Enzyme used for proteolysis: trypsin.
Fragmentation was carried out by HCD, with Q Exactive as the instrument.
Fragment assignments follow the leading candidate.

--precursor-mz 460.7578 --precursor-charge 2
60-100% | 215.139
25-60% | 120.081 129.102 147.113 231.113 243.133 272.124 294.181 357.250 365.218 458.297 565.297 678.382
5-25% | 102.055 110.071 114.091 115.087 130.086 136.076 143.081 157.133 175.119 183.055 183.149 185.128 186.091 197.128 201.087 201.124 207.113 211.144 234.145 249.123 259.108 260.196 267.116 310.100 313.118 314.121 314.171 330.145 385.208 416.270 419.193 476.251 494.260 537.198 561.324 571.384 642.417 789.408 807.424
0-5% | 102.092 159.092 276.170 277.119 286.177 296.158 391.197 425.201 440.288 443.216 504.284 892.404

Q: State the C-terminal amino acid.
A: Lysine (K)

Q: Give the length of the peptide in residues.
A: It contains 8 residues.

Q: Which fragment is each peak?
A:
ion	m/z
immonium E	102.06
immonium F	120.08
y1-H2O	129.10
y1-NH3	130.09
y1	147.11
int. IA-CO	157.13
int. IA	185.13
int. AE	201.09
a2	215.14
b2	243.13
int. AEA	272.12
y2-H2O	276.17
y2	294.18
int. EIA-H2O	296.16
int. EIA	314.17
y3	365.22
int. IAEA	385.21
int. AEAF	419.19
int. EIAE	443.22
y4-H2O	476.25
y4	494.26
y5	565.30
y6	678.38
y7-H2O	789.41
y7	807.42

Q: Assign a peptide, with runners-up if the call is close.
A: LEIAEAFK (confidence 0.99)

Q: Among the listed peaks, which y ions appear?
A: y1, y2, y3, y4, y5, y6 and y7.